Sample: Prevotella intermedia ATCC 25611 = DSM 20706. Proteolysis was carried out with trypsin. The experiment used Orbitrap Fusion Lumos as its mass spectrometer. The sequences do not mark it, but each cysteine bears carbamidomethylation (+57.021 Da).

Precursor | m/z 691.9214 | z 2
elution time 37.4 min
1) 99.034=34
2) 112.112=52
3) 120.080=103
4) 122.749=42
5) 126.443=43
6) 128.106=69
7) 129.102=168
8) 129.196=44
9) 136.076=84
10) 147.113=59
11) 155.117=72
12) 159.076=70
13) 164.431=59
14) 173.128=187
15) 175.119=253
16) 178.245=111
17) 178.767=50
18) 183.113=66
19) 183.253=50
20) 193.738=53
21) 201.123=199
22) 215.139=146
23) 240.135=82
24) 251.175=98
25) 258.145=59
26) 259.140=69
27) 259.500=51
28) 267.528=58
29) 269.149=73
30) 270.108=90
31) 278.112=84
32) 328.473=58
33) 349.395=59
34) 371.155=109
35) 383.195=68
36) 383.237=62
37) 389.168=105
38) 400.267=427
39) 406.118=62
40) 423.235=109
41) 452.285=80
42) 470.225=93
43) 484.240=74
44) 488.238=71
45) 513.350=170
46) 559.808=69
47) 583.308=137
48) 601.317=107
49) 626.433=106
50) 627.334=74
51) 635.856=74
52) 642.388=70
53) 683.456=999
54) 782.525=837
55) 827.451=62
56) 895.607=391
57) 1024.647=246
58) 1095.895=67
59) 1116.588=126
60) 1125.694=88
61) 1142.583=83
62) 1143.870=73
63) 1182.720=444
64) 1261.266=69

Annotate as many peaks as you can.
159.076: int. TG, 173.128: a2, 175.119: y1, 183.113: b2-H2O, 201.123: b2, 240.135: b3-H2O, 258.145: b3, 383.237: y3-NH3, 389.168: int. TGTE, 400.267: y3, 470.225: b5-H2O, 488.238: b5, 513.350: y4, 583.308: b6-H2O, 601.317: b6, 626.433: y5, 642.388: y12²⁺, 683.456: y6, 782.525: y7, 895.607: y8, 1024.647: y9, 1125.694: y10, 1182.720: y11

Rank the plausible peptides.
VTGTEIVGLIPKR
P(correct): 99%

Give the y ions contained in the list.
y1, y3, y4, y5, y6, y7, y8, y9, y10, y11 and y12.